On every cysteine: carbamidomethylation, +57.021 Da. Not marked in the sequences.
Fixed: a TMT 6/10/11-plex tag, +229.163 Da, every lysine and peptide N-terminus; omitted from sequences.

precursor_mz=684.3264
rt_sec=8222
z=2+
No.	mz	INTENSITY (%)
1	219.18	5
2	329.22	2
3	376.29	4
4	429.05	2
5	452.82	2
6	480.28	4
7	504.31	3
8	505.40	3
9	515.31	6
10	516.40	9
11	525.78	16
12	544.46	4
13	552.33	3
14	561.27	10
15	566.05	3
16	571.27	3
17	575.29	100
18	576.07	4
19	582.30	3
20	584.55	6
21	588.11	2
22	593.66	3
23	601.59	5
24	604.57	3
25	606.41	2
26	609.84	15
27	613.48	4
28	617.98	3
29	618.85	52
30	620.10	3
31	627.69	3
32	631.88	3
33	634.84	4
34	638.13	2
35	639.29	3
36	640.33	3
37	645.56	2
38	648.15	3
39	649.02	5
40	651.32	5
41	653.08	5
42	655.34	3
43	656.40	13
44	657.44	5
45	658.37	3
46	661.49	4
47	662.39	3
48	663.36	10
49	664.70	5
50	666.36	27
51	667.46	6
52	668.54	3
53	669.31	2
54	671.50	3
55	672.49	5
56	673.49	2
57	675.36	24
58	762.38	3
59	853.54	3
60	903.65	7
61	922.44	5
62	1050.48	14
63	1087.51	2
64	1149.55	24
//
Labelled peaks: 219.18 y2+, 329.22 b1+, 515.31 b3+, 606.41 y5+, 762.38 b5+, 922.44 b6+, 1050.48 b7+, 1149.55 b8+
Best hit: VGECSCQVSL (0.90)
Modifications: only the fixed ones
Formula: C52[13C]4H95N14[15N]O20S2
Monoisotopic mass: 1366.6424 Da
Mass error: -3.0 ppm
Matched intensity: 12%
Bond coverage: 6 of 9
Species: Rattus norvegicus
Observed mass: 1366.638 Da
Termini: one end was not made by the enzyme
Order not fixed by the main ion series: G2-E3, C4-S5, S9-L10

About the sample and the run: The origin of the sample is Rattus norvegicus. Recorded for this sample: strain: Han Wistar (RjHan:WI); time: 12 weeks on diet; diet: CDAA and CSAA animals mixed in one TMT plex. The protease here was trypsin. MS2 spectra: CID, acquired on Orbitrap Fusion Lumos. Fragment masses are of low resolution, good to about 0.5 m/z.